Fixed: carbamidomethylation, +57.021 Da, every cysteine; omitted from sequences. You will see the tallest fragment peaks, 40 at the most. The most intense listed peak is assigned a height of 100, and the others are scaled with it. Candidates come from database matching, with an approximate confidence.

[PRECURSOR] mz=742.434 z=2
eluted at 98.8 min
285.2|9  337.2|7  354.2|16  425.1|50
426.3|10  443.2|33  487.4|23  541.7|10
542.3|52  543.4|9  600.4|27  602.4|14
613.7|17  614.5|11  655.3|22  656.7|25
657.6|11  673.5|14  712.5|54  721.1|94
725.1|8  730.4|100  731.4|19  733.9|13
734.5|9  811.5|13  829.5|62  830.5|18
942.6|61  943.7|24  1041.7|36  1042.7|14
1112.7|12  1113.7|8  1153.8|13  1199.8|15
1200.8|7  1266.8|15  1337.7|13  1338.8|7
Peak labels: 487.4: y(4), 602.4: y(5) +D, 673.5: y(6) +A, 730.4: y(7) +G, 829.5: y(8) +V, 942.6: y(9) +I, 1041.7: y(10) +V, 1112.7: y(11) +A, 1199.8: y(12) +S, 600.4: y(12)^2, 285.2: b(2) +[+43.0058]-QI, 443.2: b(4) +SA, 542.3: b(5) +V, 655.3: b(6) +I, 1153.8: b(11), 1266.8: b(12) +I, 1337.7: b(13) +A, 354.2: b(3)-H2O, 425.1: b(4)-H2O, 811.5: b(8) or y(8)-H2O, 543.4: b(5) M+1, 731.4: y(7) M+1, 830.5: y(8) M+1, 943.7: y(9) M+1, 1042.7: y(10) M+1, 1113.7: y(11) M+1, 1200.8: y(12) M+1, 1338.8: b(13) M+1
First choice: [+43.0058]-QISAVIVGADRIAK (confidence 0.90)
PTMs: carbamylation on the N-terminus
Formula: C64H114N20O20
Monoisotopic mass: 1482.8518 Da
Bond coverage: 12 of 13
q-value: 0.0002

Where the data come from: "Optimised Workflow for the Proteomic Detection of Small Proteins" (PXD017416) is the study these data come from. The sample is from Bacillus subtilis subsp. subtilis str. 168. Experimental condition: strain: 168 trp+; material: cells; extract: Lys-C digest; method: LTQ Orbitrap Elite, CID. Fragmentation by CID. MS2 resolution: low (0.5 m/z tolerance).